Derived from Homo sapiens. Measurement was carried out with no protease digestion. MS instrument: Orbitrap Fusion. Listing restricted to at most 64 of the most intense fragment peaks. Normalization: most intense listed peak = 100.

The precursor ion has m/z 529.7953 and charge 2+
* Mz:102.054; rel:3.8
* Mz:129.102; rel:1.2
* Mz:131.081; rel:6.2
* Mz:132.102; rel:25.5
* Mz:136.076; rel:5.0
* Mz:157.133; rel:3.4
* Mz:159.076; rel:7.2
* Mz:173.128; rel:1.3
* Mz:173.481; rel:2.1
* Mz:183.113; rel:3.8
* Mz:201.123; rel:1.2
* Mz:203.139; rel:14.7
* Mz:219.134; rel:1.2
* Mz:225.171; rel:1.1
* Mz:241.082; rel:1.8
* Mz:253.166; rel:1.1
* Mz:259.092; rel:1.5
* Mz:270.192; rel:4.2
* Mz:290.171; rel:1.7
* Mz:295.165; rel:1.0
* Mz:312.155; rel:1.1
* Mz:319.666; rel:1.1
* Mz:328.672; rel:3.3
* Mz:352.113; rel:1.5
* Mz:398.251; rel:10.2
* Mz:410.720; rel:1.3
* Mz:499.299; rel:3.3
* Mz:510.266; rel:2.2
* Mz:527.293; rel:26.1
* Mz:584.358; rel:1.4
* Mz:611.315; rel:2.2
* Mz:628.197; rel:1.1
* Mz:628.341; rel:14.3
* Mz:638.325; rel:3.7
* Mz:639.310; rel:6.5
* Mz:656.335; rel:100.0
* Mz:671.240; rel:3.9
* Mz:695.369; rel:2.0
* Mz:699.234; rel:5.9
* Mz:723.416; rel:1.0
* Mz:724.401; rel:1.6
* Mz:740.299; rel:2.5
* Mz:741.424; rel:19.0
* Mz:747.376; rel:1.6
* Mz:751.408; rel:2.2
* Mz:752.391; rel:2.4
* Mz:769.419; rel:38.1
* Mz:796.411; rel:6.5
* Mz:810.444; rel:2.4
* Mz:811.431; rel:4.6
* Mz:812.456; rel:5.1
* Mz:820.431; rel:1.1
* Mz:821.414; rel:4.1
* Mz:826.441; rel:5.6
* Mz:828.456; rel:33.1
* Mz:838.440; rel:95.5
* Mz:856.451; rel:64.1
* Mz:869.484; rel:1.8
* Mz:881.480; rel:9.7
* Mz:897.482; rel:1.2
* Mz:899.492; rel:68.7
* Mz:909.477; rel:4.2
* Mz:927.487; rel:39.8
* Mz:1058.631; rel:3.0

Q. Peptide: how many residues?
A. It has 9 residues.

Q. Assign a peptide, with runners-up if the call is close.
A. RIQEELSAL (confident, 99%)

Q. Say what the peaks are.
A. 102.054 = imm E; 131.081 = SA-CO internal; 132.102 = y1; 159.076 = SA internal; 173.128 = LS-CO internal; 183.113 = LS-H2O internal; 201.123 = LS internal; 203.139 = y2; 241.082 = EE-H2O internal; 253.166 = b2-NH3; 259.092 = EE internal; 270.192 = b2; 290.171 = y3; 319.666 = b5-H2O 2+; 328.672 = b5 2+; 398.251 = b3; 499.299 = a4; 510.266 = b4-NH3; 527.293 = b4; 628.341 = a5; 638.325 = b5-H2O; 639.310 = b5-NH3; 656.335 = b5; 741.424 = a6; 751.408 = b6-H2O; 752.391 = b6-NH3; 769.419 = b6; 828.456 = a7; 838.440 = b7-H2O; 856.451 = b7; 899.492 = a8; 909.477 = b8-H2O; 927.487 = b8

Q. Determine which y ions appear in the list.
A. y1, y2 and y3.

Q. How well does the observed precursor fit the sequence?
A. The theoretical value, m/z 529.7957, yields a relative error of -0.7 ppm.